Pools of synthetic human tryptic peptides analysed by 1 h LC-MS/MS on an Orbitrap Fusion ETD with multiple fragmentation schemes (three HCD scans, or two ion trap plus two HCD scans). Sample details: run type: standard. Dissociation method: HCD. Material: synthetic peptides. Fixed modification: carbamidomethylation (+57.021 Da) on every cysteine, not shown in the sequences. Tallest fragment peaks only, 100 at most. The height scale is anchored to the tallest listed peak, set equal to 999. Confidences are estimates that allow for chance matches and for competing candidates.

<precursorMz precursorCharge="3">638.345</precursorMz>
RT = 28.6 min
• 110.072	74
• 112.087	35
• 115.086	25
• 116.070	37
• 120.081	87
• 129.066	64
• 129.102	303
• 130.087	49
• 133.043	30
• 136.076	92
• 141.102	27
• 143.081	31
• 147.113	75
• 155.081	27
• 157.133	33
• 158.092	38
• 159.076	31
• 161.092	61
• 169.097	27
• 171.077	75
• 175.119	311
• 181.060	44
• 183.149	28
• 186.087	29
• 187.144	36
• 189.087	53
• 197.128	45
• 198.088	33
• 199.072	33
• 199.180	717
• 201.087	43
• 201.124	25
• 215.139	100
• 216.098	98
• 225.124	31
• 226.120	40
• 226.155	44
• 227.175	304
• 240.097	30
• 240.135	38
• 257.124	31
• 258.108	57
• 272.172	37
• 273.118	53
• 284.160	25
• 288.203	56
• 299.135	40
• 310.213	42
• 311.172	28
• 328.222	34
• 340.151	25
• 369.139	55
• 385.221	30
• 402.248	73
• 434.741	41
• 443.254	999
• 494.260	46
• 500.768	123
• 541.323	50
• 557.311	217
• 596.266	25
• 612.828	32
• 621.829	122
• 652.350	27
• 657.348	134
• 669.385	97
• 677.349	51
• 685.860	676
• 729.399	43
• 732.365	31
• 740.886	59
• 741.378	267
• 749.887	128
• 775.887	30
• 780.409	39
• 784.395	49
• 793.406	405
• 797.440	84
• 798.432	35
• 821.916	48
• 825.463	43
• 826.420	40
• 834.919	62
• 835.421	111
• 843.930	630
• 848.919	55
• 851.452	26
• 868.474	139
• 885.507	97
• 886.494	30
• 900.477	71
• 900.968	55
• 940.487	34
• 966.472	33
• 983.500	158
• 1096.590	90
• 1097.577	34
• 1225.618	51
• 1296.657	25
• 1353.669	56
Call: LLTSQGAELDAQQRNLR - high, 99%
Modifications: none; Elemental formula: C79H137N27O28; Calculated monoisotopic mass: 1912.0126 Da; Precursor neutral mass: 1912.013 Da
Marked peaks: 112.087 imm. R-NH3, 129.066 int. GA, 158.092 y1-NH3, 161.092 int. TS-CO, 171.077 int. TS-H2O, 175.119 y1, 186.087 int. QG, 187.144 int. LT-CO, 189.087 int. TS, 197.128 int. LT-H2O, 198.088 int. SQ-H2O, 199.180 a2, 201.087 int. AE, 215.139 int. LT, 216.098 int. SQ, 227.175 b2, 240.097 int. GAE-H2O, 257.124 int. QQ, 258.108 int. GAE, 273.118 int. SQG, 288.203 y2, 310.213 b3-H2O, 328.222 b3, 385.221 y3-NH3, 402.248 y3, 434.741 y7-NH3++, 443.254 y7++, 500.768 y8++, 541.323 y4-NH3, 557.311 y9++, 612.828 y10-H2O++, 621.829 y10++, 657.348 y11++, 669.385 y5-NH3, 677.349 y12-NH3++, 685.860 y12++, 740.886 y13-H2O++, 741.378 y13-NH3++, 749.887 y13++, 784.395 y14-H2O++, 793.406 y14++, 797.440 y6-NH3, 834.919 y15-H2O++, 835.421 y15-NH3++, 843.930 y15++, 868.474 y7-NH3, 885.507 y7, 900.477 y16++, 983.500 y8-NH3, 1096.590 y9-NH3, 1225.618 y10-NH3, 1296.657 y11-NH3